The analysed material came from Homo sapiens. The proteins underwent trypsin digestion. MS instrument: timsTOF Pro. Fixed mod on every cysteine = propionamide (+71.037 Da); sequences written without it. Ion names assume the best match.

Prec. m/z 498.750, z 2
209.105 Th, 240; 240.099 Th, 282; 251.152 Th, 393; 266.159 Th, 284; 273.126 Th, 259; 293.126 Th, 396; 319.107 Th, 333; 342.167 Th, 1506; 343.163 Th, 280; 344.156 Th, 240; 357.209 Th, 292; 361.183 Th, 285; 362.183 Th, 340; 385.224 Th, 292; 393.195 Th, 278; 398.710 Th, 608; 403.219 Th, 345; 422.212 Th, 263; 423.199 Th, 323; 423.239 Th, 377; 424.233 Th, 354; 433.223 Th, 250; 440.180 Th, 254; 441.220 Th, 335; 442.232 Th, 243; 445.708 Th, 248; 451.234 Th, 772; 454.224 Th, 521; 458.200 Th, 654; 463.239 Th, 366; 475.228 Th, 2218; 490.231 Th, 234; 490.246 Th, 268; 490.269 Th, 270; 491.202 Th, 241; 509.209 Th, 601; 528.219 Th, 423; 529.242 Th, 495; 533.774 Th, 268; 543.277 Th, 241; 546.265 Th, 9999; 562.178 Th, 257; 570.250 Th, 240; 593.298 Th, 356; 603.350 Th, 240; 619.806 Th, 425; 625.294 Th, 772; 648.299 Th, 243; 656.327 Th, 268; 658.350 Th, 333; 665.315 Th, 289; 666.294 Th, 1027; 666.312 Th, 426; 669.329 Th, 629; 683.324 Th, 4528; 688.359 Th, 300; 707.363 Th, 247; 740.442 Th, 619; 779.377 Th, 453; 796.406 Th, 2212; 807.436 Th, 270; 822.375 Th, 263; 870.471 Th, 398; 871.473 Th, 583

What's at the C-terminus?
R = arginine.

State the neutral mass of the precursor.
Result 995.485 Da; calc: (m/z − 1.00728) × 2.

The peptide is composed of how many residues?
Residues: 9.

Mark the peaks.
209.105 internal HA, 251.152 internal LH, 342.167 y6 2+, 344.156 y3-NH3, 361.183 y3, 398.710 y7 2+, 423.239 a4, 433.223 b4-H2O, 451.234 b4, 454.224 y8-H2O 2+, 458.200 y4-NH3, 475.228 y4, 490.231 p-NH3 2+, 529.242 y5-NH3, 546.265 y5, 665.315 y6-H2O, 666.294 y6-NH3, 683.324 y6, 779.377 y7-NH3, 796.406 y7, 822.375 b8

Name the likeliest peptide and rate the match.
AELHANADR - 99%

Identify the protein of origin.
Spectrin alpha chain, non-erythrocytic 1 (SPTAN1, Q13813), residues 1597 to 1605.

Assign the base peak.
m/z 546.265 is identified as y5, representing the last 5 residues (ANADR), charge 1+.

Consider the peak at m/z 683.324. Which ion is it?
The ion y6 gives the peak at m/z 683.324; it corresponds to the last 6 residues (HANADR), charge 1+.